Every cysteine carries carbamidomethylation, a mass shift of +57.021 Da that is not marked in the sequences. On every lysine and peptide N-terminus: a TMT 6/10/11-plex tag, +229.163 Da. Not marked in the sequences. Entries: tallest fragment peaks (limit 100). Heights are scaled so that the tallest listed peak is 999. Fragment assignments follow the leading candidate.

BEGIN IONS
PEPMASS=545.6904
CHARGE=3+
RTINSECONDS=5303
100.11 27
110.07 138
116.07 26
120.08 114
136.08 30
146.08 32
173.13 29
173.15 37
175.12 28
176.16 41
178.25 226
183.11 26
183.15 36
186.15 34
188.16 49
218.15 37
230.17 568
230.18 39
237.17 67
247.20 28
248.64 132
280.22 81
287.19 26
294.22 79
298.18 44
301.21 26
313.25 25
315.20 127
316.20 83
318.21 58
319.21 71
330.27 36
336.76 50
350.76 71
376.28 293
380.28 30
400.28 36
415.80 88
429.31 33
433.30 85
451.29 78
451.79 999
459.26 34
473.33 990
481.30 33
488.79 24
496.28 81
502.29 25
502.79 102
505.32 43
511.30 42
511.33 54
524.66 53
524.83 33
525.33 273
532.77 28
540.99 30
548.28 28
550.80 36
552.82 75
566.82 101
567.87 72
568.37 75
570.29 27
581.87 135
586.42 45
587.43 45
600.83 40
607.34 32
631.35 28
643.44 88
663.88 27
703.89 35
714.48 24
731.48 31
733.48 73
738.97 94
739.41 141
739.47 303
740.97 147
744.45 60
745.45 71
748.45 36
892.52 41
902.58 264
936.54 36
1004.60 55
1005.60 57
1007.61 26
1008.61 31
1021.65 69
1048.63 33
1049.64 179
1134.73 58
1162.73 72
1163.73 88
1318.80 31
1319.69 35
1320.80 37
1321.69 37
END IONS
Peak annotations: y1+ +K = 376.28, y2+ +P = 473.33, y2++ = 237.17, y3+ +I = 586.42, y4+ +F = 733.48, y7+ +ISD = 1048.63, b1+ +K = 587.43, b1++ = 294.22, b2++ +I = 350.76, b4+ +SD = 902.58, b4++ = 451.79, b5+ +F = 1049.64, b5++ = 525.33, b6+ +I = 1162.73, b6++ = 581.87, a5+ = 1021.65, a6+ = 1134.73, Imm-F = 120.08, tag ion = 230.17, b6+ 13C = 1163.73
Candidate: KISDFIPK
Assignment confidence: confident
Calculated monoisotopic mass: 1634.0376 Da; Precursor mass error: +7.2 ppm; Explained intensity: 50%; Backbone bonds with an ion: 6 of 7; Source protein: FAD-dependent pyridine nucleotide-disulphide oxidoreductase (Dhaf_0854, B8FX31); Protein's organism: Desulfitobacterium hafniense; Observed mass: 1634.049 Da

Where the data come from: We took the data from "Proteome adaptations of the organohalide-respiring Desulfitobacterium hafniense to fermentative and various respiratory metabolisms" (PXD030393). The biological material was derived from Desulfitobacterium hafniense DCB-2. Recorded for this sample: strain: DCB-2; material: cells; extract: OFF-Gel peptide fraction; fraction: 11. Enzyme used for proteolysis: trypsin. The fragmentation method was HCD, and the measurements were made on Orbitrap Fusion Lumos.